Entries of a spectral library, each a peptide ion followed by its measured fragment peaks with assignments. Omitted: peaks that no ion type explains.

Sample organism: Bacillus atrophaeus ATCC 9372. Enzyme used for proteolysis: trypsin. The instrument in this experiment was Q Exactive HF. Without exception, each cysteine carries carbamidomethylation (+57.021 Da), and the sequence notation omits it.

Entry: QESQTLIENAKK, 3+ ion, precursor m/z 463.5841
{101.07, 123} (a1)
{102.05, 141} (imm E)
{129.10, 999} (y1-H2O)
{130.09, 139} (y1-NH3)
{147.11, 286} (y1)
{241.08, 203} (b2-NH3)
{275.21, 177} (y2)
{346.24, 115} (y3)
{351.71, 109} (y6^2+)
{460.29, 271} (y4)
{556.23, 425} (b5-H2O)
{557.22, 203} (b5-NH3)
{571.32, 203} (y5-H2O)
{572.31, 125} (y5-NH3)
{574.24, 158} (b5)
{589.33, 673} (y5)
{669.31, 142} (b6-H2O)
{702.41, 975} (y6)
{815.49, 146} (y7)
{916.55, 108} (y8)
Match probability: 0.99

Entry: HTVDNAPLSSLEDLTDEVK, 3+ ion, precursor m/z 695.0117
{147.11, 72} (y1)
{173.13, 82} (internal TV-CO)
{183.15, 106} (internal PL-CO)
{201.12, 64} (internal TV)
{211.14, 64} (internal PL)
{215.14, 29} (internal LT)
{239.11, 52} (b2)
{243.13, 44} (internal LE)
{245.08, 35} (internal ED)
{246.18, 87} (y2)
{280.17, 91} (internal PLS-H2O)
{298.18, 59} (internal PLS)
{319.65, 92} (b6^2+)
{346.12, 36} (internal TDE)
{357.21, 38} (y3-H2O)
{358.16, 30} (internal LED)
{368.17, 264} (b7^2+)
{375.22, 56} (y3)
{424.72, 75} (b8^2+)
{445.19, 33} (internal SLED)
{453.21, 35} (b4)
{490.25, 91} (y4)
{549.24, 29} (b5-H2O)
{567.25, 167} (b5)
{591.30, 173} (y5)
{610.29, 81} (a6)
{620.28, 185} (b6-H2O)
{638.29, 999} (b6)
{704.38, 132} (y6)
{819.41, 270} (y7)
{830.41, 34} (b8-H2O)
{848.42, 156} (b8)
{917.45, 76} (b9-H2O)
{930.44, 103} (y8-H2O)
{948.45, 491} (y8)
{1004.48, 168} (b10-H2O)
{1022.49, 85} (b10)
{1061.53, 131} (y9)
{1130.55, 30} (y10-H2O)
{1148.57, 125} (y10)
{1217.58, 33} (y11-H2O)
{1235.60, 208} (y11)
{1348.67, 38} (y12)
Match probability: 0.99

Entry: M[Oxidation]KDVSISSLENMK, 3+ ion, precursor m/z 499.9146
{129.10, 832} (y1-H2O)
{130.09, 195} (y1-NH3)
{147.11, 358} (y1)
{261.13, 321} (y4^2+)
{363.17, 140} (a3)
{392.19, 356} (y3)
{503.22, 306} (y4-H2O)
{521.24, 704} (y4)
{559.25, 236} (b5-H2O)
{577.27, 817} (b5)
{634.32, 772} (y5)
{690.35, 259} (b6)
{721.35, 740} (y6)
{808.39, 999} (y7)
Match probability: 0.99

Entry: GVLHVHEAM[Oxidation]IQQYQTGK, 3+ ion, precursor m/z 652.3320
{204.14, 377} (y2)
{305.18, 497} (y3)
{322.19, 325} (b6^2+)
{417.70, 322} (y7-H2O^2+)
{422.23, 726} (b8^2+)
{495.75, 999} (b9^2+)
{506.31, 334} (b5)
{596.31, 599} (y5)
{643.37, 414} (b6)
{707.33, 495} (y6-NH3)
{724.37, 349} (y6)
{835.40, 462} (y7-NH3)
{852.41, 444} (y7)
{990.47, 385} (b9)
Match probability: 0.99

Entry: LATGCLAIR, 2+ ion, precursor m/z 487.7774
{74.06, 94} (imm T)
{86.10, 999} (imm L/I)
{133.04, 47} (imm C(cam))
{145.10, 24} (internal AT-CO)
{157.13, 410} (a2)
{158.09, 22} (y1-NH3)
{159.08, 59} (internal TG)
{173.09, 46} (internal AT)
{175.12, 192} (y1)
{185.13, 250} (b2)
{288.20, 90} (y2)
{316.68, 30} (y5^2+)
{359.24, 135} (y3)
{386.71, 63} (y7-H2O^2+)
{395.72, 27} (y7^2+)
{422.23, 144} (y8-H2O^2+)
{472.32, 129} (y4)
{478.77, 32} (p-H2O^2+)
{503.22, 25} (b5)
{632.35, 98} (y5)
{689.38, 236} (y6)
{790.42, 392} (y7)
{843.45, 45} (y8-H2O)
{861.46, 97} (y8)
Match probability: 0.99